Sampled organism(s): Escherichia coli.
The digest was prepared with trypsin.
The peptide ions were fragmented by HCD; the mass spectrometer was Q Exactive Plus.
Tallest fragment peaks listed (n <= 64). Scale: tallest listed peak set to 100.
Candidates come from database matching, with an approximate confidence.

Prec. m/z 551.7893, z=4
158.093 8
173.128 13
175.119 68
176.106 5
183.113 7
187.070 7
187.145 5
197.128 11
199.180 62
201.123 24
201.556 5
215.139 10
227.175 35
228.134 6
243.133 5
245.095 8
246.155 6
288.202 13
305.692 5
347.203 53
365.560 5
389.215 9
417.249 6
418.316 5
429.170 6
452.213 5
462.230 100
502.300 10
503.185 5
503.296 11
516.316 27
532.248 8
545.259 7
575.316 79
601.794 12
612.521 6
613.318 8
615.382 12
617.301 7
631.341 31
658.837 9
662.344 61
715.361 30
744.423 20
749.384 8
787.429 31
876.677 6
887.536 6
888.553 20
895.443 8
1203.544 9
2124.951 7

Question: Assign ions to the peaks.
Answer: [(462.230, "y4"), (575.316, "y5"), (175.119, "y1"), (199.180, "a2"), (662.344, "y6"), (347.203, "y3"), (227.175, "b2"), (715.361, "b12++"), (201.123, "int IS"), (173.128, "int IS-CO"), (601.794, "b10++"), (158.093, "y1-NH3"), (183.113, "int IS-H2O"), (246.155, "y2"), (228.134, "int IN")]

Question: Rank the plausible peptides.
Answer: LLDDGKEHFFINISLDTAR - confident, 99%